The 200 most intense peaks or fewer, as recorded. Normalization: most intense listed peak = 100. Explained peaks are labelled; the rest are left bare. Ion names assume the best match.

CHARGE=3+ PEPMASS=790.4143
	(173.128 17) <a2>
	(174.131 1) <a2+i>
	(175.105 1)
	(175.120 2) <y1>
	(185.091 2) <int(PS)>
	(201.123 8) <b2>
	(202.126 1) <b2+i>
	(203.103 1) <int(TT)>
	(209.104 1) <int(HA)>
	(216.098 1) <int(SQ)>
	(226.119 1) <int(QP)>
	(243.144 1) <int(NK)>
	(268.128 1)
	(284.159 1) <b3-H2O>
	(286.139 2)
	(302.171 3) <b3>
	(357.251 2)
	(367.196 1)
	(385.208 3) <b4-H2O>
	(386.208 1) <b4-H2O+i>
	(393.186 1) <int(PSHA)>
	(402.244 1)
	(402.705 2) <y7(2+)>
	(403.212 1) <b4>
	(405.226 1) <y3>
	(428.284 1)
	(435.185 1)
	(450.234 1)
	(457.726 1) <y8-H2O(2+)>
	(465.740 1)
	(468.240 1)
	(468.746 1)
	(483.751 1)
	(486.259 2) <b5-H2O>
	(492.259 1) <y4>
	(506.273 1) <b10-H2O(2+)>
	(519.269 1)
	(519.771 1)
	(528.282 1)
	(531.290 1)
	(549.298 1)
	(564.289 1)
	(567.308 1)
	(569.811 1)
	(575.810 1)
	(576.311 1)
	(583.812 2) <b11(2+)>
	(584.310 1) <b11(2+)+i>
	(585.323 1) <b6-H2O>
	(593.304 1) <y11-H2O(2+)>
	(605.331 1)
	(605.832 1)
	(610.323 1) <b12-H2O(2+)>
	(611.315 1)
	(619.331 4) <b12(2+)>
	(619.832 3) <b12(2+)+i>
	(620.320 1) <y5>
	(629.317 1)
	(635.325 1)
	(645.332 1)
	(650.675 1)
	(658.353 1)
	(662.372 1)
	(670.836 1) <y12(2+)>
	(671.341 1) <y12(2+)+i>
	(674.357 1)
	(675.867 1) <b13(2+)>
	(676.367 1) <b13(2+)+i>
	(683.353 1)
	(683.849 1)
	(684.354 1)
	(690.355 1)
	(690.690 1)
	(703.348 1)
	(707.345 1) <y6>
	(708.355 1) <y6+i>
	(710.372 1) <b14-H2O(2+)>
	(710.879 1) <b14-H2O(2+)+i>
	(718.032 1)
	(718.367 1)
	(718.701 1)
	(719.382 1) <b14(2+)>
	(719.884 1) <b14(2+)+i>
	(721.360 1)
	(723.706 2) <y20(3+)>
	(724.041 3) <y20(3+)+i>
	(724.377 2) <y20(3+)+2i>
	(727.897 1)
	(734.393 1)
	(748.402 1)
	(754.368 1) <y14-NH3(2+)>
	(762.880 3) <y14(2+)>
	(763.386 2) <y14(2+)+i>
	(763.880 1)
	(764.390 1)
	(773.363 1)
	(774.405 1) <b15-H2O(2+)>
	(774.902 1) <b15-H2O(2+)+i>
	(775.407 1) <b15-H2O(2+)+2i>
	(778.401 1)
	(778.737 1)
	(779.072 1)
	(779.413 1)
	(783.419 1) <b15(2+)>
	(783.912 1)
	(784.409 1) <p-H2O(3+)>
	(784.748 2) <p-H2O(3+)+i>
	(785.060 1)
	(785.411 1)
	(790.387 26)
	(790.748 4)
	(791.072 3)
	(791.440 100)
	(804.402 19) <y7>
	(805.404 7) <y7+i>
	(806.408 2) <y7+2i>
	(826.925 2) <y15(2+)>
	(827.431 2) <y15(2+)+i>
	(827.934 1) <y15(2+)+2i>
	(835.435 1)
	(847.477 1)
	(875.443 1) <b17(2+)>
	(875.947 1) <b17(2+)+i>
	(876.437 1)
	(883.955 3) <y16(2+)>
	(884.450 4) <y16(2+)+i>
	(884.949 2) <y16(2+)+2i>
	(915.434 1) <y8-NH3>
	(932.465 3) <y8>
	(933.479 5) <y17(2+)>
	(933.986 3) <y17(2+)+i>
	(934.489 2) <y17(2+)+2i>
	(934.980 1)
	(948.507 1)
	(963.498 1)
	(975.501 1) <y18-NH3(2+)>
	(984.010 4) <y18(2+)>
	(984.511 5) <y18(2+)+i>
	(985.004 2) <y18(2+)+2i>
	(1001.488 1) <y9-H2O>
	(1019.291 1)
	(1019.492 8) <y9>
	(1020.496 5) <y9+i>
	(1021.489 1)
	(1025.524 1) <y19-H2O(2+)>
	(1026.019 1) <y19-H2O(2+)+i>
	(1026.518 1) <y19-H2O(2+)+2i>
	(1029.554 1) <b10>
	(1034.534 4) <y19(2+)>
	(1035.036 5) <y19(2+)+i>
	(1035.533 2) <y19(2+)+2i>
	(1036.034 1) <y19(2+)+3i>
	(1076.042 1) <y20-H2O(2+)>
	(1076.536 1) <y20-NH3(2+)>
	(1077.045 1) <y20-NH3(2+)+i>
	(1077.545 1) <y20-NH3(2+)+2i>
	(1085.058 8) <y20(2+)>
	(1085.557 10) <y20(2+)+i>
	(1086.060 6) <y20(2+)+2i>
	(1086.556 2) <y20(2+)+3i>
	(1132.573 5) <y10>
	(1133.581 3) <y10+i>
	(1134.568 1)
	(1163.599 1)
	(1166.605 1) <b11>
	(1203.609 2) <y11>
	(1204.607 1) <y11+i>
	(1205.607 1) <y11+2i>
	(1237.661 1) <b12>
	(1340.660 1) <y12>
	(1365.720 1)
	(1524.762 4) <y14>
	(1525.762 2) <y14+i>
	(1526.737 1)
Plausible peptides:
- SITTTVNKPSHALSQPSQSVMR | 99%
Mods: none
Theoretical neutral mass: 2368.2169 Da
Mass error: +1.8 ppm
Bonds covered: 18 of 21
Source protein: Uncharacterized protein (NEZAVI_LOCUS11039, A0A9P0MP64)
Position in protein: 524-545
Taxon: Nezara viridula
Neutral mass: 2368.221 Da
Order not fixed by the main ion series: S1-I2, P9-S10, V20-M21

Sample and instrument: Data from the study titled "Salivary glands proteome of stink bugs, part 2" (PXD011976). The sample derives from Nezara viridula. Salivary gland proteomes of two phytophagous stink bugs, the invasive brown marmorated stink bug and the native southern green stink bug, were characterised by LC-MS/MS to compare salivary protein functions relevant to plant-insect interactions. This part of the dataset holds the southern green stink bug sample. The sample was digested using trypsin. MS used: Q Exactive Plus.